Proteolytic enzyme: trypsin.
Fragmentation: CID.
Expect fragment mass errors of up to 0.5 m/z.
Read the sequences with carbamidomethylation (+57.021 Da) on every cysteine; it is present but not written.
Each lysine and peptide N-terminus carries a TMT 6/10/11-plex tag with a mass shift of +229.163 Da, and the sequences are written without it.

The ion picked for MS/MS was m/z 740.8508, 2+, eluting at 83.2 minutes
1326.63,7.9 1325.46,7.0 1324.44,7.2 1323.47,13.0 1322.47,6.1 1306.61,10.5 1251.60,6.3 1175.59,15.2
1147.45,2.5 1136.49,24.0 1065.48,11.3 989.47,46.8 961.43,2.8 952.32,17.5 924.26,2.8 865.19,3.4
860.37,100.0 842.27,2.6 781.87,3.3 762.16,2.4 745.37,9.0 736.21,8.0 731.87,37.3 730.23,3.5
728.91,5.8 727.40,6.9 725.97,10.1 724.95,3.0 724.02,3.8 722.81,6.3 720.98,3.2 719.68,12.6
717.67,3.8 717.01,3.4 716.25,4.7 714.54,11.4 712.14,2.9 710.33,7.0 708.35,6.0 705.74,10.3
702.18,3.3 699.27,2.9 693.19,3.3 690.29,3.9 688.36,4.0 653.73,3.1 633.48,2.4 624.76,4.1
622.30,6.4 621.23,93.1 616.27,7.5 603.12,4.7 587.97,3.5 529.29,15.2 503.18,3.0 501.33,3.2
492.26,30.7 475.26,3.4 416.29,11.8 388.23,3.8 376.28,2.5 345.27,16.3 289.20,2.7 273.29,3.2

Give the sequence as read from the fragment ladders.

A neutral mass of 1479.687 Da follows from the precursor at m/z 740.8508 with charge 2+.

Beginning at water plus a proton (19.018), read the y ions from the C-terminus:
y(n) 492.26: +473.24 = a gap, left open
y(n) 621.23: +128.97 = E
y(n) 736.21: +114.98 = D
y(n) 952.32: +216.11 = maybe D + T, or E + S; order not shown
y(n) 1065.48: +113.16 = L/I
y(n) 1136.49: +71.01 = A
Last y -> MH+ (whole peptide): 344.20 = D with the terminal +229.16

Stepping through the b ions from the N-terminus, beginning from a proton (1.007):
b1 345.27: +344.26 = D with the terminal +229.16
b2 416.29: +71.02 = A
b3 529.29: +113.00 = L/I
b4 616.27: +86.98 = S
b5 745.37: +129.10 = E
b6 860.37: +115.00 = D
b7 989.47: +129.10 = E
b8 1175.59: +186.12 = W
b9 1306.61: +131.02 = M
From the final b ion to the whole peptide (MH+ minus water): 156.07 = R

The sequence assigned to this spectrum is DALSEDEWMR, and its computed mass is 1479.687 Da. These steps cannot tell L from I.

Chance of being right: 99%
Fragment assignments: y2-NH3+ = 289.20, b1+ = 345.27, a2+ = 388.23, b2+ = 416.29, y3-NH3+ = 475.26, y3+ = 492.26, a3+ = 501.33, b3+ = 529.29, b4+ = 616.27, y4+ = 621.23, y4+ isotope = 622.30, b5-H2O+ = 727.40, precursor-H2O++ = 731.87, y5+ = 736.21, b5+ = 745.37, b6+ = 860.37, y7+ = 952.32, a7+ = 961.43, b7+ = 989.47, y8+ = 1065.48, y9+ = 1136.49, b8+ = 1175.59, b9+ = 1306.61